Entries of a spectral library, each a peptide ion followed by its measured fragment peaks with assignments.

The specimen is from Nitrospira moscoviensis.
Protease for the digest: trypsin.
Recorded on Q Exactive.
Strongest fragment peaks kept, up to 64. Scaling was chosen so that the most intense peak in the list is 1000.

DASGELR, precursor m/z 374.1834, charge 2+
612.340|33
602.317|44
585.330|37
571.276|27
561.297|389 y5
503.254|129
475.267|37
474.255|148
448.273|29
417.244|53 y3
387.271|29
357.067|74
356.069|90
355.068|62
325.684|28
322.619|31
288.202|313 y2
287.006|64
285.009|55
284.184|38
274.185|44
274.101|76 b3
271.174|55 y2-NH3
242.647|32
219.148|123
212.164|40
210.086|33
202.107|171
187.071|259 b2
175.118|359 y1
173.128|45
165.068|63
159.076|1000 a2
158.092|75 y1-NH3
155.081|32
147.112|57
145.060|34 int. SG
142.049|31
141.065|139
130.086|63
129.102|65
123.116|70
120.080|341
114.055|28
113.071|27
112.087|43 imm R-NH3
102.091|83
102.055|38 imm E
101.071|41
99.055|76
93.054|35
91.058|209
88.040|145 a1
86.097|213 imm L/I
84.081|54
84.045|88 imm E-H2O
74.060|75
73.047|43
72.635|32
72.081|258
70.066|81
70.029|33
60.045|101 imm S
56.050|85
Confidence in the match: 95%